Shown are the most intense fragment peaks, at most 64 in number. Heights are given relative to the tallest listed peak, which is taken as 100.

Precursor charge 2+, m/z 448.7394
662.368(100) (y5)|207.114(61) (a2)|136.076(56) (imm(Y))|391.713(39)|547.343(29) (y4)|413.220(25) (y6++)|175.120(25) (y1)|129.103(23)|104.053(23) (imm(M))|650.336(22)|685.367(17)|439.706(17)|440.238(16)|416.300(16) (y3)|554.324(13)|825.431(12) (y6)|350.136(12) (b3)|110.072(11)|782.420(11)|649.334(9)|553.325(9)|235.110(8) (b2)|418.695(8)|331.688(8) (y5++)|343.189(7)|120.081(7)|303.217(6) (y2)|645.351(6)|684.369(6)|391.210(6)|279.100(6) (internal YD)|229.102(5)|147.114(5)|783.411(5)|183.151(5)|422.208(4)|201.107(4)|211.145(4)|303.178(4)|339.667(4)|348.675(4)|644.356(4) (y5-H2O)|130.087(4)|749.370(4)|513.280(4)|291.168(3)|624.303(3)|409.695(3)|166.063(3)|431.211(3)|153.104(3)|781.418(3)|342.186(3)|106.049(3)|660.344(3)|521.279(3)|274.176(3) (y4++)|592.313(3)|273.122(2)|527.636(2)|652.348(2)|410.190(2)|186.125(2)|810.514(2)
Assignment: AYDMLKR - 0.99
Mods: none
Monoisotopic mass: 895.4586 Da
Precursor error: +6.3 ppm
Backbone bonds with an ion: 6 of 6
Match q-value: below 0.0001
Stretches of unproven order: none
Probable co-eluting peptide: LPMIHGAR (2+), giving b2 (211.145), y3 (303.178), b3 (342.186), y4 (440.238), y5 (553.325), y6 (684.369), y7 (781.418)

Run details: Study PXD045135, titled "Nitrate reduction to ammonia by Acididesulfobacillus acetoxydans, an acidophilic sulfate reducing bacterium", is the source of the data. The sample under study is from Acididesulfobacillus acetoxydans. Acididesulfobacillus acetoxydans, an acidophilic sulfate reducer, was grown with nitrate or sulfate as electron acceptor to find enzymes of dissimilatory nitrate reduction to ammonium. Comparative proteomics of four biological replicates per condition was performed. Recorded for this sample: strain: DSM 29876; material: cells; medium: anoxic basal medium with glycerol and yeast extract; time: mid-exponential phase; treatment: nitrate as electron acceptor (20 mM nitrate). Proteins were proteolysed with trypsin. Note that the data were acquired on Orbitrap Exploris 480 with HCD fragmentation.